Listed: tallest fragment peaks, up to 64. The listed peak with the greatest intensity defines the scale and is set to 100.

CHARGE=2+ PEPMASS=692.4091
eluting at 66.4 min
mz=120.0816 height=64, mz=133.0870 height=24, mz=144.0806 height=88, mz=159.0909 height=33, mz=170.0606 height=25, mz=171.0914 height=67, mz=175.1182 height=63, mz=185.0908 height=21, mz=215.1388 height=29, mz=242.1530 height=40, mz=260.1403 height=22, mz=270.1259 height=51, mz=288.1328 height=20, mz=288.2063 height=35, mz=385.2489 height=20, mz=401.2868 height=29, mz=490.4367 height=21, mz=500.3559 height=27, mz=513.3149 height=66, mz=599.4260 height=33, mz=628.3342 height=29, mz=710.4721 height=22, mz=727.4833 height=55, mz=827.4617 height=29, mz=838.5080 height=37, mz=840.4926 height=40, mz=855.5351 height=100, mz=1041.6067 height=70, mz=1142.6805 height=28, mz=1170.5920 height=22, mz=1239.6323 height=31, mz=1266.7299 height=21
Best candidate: AGLTWQQVVLLR [0.99]
Chemical formula: C64H106N18O16
Precursor mass error: +0.2 ppm
Intensity explained: 53%
Cleavages seen: 9 of 11
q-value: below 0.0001
Protein: NAD-specific glutamate dehydrogenase (gdh, O53203)
Protein positions: 653-664
Precursor neutral mass: 1382.804 Da
Explained peaks: 175.12 y1, 288.21 y2, 401.29 y3, 500.36 y4, 599.43 y5, 727.48 y6, 855.54 y7, 1041.61 y8, 1142.68 y9, 242.15 b3, 838.51 y7-NH3, 215.14 LT internal, 260.14 TW-CO internal, 270.13 TW-H2O internal, 288.13 TW internal, 159.09 immonium W

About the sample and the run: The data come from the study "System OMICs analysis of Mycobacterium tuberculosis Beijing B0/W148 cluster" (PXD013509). Origin (species): Mycobacterium tuberculosis. Conditions of this sample: material: cells; medium: Middlebrook 7H9 with OADC; extract: whole-cell lysate, in-gel trypsin digest. Enzyme: trypsin. Measured on Q Exactive.